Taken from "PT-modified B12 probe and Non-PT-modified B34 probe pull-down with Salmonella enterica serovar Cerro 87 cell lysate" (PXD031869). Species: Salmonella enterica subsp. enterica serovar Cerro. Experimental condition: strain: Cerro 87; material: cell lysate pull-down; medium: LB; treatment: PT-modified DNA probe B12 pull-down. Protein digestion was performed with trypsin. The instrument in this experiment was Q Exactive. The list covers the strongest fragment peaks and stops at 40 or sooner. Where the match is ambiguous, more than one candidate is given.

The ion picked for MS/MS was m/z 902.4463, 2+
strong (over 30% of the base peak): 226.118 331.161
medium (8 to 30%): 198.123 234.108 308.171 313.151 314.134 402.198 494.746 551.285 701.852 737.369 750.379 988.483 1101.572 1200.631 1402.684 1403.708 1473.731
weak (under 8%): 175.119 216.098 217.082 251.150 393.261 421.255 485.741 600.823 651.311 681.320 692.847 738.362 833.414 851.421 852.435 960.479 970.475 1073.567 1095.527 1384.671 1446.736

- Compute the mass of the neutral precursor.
  That works out to 1802.878 Da: (m/z − 1.00728) × 2.

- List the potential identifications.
  IGHLDDVTHIVSDAPQS
Confidence in the match: firm
Next best: n/a

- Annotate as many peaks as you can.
  y2: 234.108
y3: 331.161
y4: 402.198
b3: 308.171
b4: 421.255
b6: 651.311
b7: 750.379
b8: 851.421
b9: 988.483
b9++: 494.746
b10: 1101.572
b10++: 551.285
b11: 1200.631
b11++: 600.823
b13: 1402.684
b13++: 701.852
b14: 1473.731
b14++: 737.369
y2-H2O: 216.098
y2-NH3: 217.082
y3-H2O: 313.151
y3-NH3: 314.134
b8-H2O: 833.414
b9-H2O: 970.475
b9-H2O++: 485.741
b13-H2O++: 692.847
a4: 393.261
a10: 1073.567
internal PQ-CO: 198.123
internal PQ: 226.118
internal HL: 251.150

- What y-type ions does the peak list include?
  y2, y3 and y4.

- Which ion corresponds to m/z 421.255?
  Identity of m/z 421.255: b4 - the first 4 residues (IGHL), charge 1+.